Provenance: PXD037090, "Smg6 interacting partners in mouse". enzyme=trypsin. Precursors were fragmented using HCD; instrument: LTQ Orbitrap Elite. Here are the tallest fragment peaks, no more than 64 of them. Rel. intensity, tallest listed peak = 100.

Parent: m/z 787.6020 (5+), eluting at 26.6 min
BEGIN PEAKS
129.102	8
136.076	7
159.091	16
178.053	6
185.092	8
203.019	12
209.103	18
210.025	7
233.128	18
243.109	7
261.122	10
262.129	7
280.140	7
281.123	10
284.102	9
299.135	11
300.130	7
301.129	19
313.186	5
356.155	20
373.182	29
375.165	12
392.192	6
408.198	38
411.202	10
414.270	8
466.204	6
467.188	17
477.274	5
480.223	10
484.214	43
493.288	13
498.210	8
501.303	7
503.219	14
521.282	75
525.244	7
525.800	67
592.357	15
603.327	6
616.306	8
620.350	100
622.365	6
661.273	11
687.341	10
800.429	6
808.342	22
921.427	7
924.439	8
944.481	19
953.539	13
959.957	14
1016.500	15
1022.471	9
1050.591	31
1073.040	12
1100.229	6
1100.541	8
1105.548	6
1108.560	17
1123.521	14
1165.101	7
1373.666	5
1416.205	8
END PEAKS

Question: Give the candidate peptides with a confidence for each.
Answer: {"HAAQLVPSNGQPYNQLAILASSKGDHLTTIFYYC[+57.0215]R": "confident"}

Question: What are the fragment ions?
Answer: Y immonium = 136.076; internal PS = 185.092; b2+ = 209.103; internal PY-CO = 233.128; internal NQ = 243.109; internal PY = 261.122; b3-H2O+ = 262.129; b3+ = 280.140; internal PSN-H2O = 281.123; internal PSN = 299.135; internal NGQ = 300.130; internal AQL = 313.186; internal PSNG = 356.155; internal PYN = 375.165; b4+ = 408.198; internal PSNGQ = 484.214; a5+ = 493.288; y3+ = 498.210; b5+ = 521.282; a6+ = 592.357; b6-NH3+ = 603.327; internal PYNQL = 616.306; b6+ = 620.350; y4+ = 661.273; y10++ = 687.341; y5+ = 808.342; y6+ = 921.427; y15++ = 924.439; y24+++ = 944.481; y16++ = 959.957; y17++ = 1016.500; y7+ = 1022.471; y18++ = 1073.040; y29+++ = 1105.548; y19++ = 1108.560; y8+ = 1123.521; y20++ = 1165.101; y10+ = 1373.666; y24++ = 1416.205

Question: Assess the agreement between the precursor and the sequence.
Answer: +2.6 ppm, based on a calculated m/z of 787.5999.